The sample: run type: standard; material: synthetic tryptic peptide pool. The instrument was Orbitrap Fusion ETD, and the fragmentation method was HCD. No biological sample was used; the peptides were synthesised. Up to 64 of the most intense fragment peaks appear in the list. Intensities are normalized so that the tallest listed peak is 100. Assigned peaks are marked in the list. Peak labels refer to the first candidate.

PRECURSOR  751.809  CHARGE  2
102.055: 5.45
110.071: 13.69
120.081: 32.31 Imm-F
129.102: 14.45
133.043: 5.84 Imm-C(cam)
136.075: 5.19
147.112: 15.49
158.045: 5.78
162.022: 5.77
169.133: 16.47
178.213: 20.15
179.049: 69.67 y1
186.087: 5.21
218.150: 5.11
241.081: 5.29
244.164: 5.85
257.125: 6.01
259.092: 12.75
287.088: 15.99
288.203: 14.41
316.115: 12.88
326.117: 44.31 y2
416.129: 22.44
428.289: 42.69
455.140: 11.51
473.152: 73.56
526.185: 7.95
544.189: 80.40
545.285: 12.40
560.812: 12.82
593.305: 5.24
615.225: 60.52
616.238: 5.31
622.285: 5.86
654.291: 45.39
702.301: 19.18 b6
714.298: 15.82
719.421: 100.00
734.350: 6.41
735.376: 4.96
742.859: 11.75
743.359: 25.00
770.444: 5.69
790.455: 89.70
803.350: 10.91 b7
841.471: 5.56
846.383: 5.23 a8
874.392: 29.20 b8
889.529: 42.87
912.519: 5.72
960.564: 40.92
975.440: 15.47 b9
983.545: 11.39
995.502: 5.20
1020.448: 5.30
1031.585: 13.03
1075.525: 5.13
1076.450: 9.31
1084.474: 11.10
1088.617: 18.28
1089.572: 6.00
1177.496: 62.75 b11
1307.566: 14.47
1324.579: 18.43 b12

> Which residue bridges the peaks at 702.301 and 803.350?
That is a gap of 101.049, so it matches threonine (T) (residue mass 101.048).

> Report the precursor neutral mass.
M = (m/z − 1.00728) × 2 = 1501.603 Da.

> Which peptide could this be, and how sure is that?
* RISDDDTATSDFC(+57.02), probability 0.99

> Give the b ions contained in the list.
b6, b7, b8, b9, b11 and b12.